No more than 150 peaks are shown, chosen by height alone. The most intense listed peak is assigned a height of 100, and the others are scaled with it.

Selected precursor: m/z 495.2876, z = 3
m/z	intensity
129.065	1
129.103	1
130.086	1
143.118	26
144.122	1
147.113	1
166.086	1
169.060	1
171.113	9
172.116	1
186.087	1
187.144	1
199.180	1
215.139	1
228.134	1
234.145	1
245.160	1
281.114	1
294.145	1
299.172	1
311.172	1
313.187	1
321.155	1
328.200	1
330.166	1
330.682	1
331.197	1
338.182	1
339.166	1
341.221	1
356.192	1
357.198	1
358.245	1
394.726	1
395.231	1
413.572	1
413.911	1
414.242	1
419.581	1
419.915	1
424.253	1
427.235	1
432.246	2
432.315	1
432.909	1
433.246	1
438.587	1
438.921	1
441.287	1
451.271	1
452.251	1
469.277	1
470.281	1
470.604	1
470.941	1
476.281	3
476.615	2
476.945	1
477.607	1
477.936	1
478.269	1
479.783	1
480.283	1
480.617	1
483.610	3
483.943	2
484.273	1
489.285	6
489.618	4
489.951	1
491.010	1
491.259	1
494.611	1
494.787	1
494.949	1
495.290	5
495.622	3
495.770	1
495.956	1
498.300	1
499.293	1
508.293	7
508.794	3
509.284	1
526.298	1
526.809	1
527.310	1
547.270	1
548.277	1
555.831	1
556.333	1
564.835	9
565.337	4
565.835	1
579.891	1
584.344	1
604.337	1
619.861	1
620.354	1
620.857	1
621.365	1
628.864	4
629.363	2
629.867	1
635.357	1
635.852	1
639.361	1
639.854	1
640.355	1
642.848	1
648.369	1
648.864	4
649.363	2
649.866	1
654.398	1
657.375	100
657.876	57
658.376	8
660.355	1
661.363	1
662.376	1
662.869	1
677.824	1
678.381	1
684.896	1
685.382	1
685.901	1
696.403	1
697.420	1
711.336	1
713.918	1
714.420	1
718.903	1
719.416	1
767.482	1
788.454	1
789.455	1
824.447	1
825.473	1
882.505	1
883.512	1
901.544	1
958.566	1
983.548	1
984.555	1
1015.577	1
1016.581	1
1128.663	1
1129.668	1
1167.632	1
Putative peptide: GLGQLGGLKLDTPSK (90%)
Formula: C65H114N18O21
Monoisotopic mass: 1482.8406 Da
Precursor error: +0.3 ppm
Bonds covered: 14 of 14
Neutral mass: 1482.841 Da
Peak identities: 147.113 y1, 234.145 y2, 331.197 y3, 432.246 y4, 547.270 y5, 660.355 y6, 330.682 y6++, 788.454 y7, 394.726 y7++, 901.544 y8, 451.271 y8++, 958.566 y9, 479.783 y9++, 1015.577 y10, 508.293 y10++, 1128.663 y11, 564.835 y11++, 628.864 y12++, 419.581 y12+++, 657.375 y13++, 438.587 y13+++, 713.918 y14++, 476.281 y14+++, 171.113 b2, 228.134 b3, 356.192 b4, 469.277 b5, 526.298 b6, 696.403 b8, 526.809 b11++, 129.103 y1-H2O, 130.086 y1-NH3, 313.187 y3-H2O, 499.293 y10-H2O++, 555.831 y11-H2O++, 619.861 y12-H2O++, 620.354 y12-NH3++, 648.369 y13-H2O++, 648.864 y13-NH3++, 338.182 b4-H2O, 339.166 b4-NH3, 452.251 b5-NH3, 143.118 a2, 328.200 a4, 498.300 a6, 489.285 precursor-H2O+++, 495.290 precursor+++, 186.087 int(GQ), 299.172 int(LGQ), 330.166 int(LDT), 341.221 int(LGGL), 144.122 a2 isotope, 172.116 b2 isotope, 357.198 b4 isotope, 395.231 y7++ isotope, 433.246 y4 isotope, 438.921 y13+++ isotope, 470.281 b5 isotope, 476.615 y14+++ isotope, 476.945 y14+++ 2nd isotope, 480.283 y9++ isotope, 489.618 precursor-H2O+++ isotope, 489.951 precursor-H2O+++ 2nd isotope, 495.622 precursor+++ isotope, 495.956 precursor+++ 2nd isotope, 508.794 y10++ isotope, 548.277 y5 isotope, 556.333 y11-H2O++ isotope, 565.337 y11++ isotope, 565.835 y11++ 2nd isotope, 620.857 y12-NH3++ isotope, 629.363 y12++ isotope, 629.867 y12++ 2nd isotope, 649.363 y13-NH3++ isotope, 649.866 y13-NH3++ 2nd isotope, 657.876 y13++ isotope, 658.376 y13++ 2nd isotope, 661.363 y6 isotope, 714.420 y14++ isotope, 789.455 y7 isotope, 1016.581 y10 isotope, 1129.668 y11 isotope

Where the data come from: The data were collected using HCD fragmentation. The sample consists of synthetic peptides.